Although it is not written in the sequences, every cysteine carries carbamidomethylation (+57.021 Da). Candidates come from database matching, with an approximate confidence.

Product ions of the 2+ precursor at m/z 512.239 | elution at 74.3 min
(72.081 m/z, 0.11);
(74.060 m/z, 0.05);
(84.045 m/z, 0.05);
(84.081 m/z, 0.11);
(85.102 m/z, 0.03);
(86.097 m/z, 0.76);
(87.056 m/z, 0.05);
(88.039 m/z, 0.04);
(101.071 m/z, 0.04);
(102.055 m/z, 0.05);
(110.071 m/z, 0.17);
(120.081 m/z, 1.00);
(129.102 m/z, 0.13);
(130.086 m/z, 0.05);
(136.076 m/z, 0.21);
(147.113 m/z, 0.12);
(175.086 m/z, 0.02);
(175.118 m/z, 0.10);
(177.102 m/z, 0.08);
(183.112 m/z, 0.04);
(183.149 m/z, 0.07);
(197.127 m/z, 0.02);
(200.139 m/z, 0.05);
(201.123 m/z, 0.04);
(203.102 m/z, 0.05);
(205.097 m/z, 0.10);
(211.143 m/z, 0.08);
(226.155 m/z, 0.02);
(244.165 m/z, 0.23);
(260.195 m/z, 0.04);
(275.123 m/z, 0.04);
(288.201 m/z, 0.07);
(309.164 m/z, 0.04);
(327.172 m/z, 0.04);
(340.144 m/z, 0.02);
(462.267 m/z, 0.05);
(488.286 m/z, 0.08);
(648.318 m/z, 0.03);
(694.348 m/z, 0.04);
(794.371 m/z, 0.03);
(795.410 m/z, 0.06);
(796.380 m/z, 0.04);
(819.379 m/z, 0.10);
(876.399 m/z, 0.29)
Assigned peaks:
* 147.113 = y1+ +K
* 244.165 = y2+ +P
* 488.286 = y4+ +PF
* 648.318 = y5+ +C
* 819.379 = y7+ +GN
* 876.399 = y8+ +G
* 205.097 = b2+ +FG
* 129.102 = y1-H2O+
* 130.086 = y1-NH3+
* 226.155 = y2-H2O+
* 177.102 = a2+
* 84.081 = immonium K-NH3
* 87.056 = immonium N
* 120.081 = immonium F
Best hit: FGGNCPFPK
Assignment confidence: secure
Elemental formula: C47H66N12O12S | Calculated mass: 1022.4644 Da | Bond coverage: 6 of 8 | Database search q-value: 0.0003 | Taxon: Homo sapiens | Precursor neutral mass: 1022.463 Da

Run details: Organism: Homo sapiens. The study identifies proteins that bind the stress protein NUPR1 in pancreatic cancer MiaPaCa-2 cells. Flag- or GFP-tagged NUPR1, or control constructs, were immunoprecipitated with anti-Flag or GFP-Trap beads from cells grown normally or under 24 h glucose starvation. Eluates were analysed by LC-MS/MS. Sample details: strain: MiaPaCa-2; material: cell lysate immunoprecipitate; genotype: GFP-NUPR1 overexpression; treatment: control (complete DMEM); time: 24 h; extract: anti-GFP immunoprecipitation (GFP-Trap). For digestion, trypsin was used. The fragmentation method was HCD, and the measurements were made on Q Exactive Plus.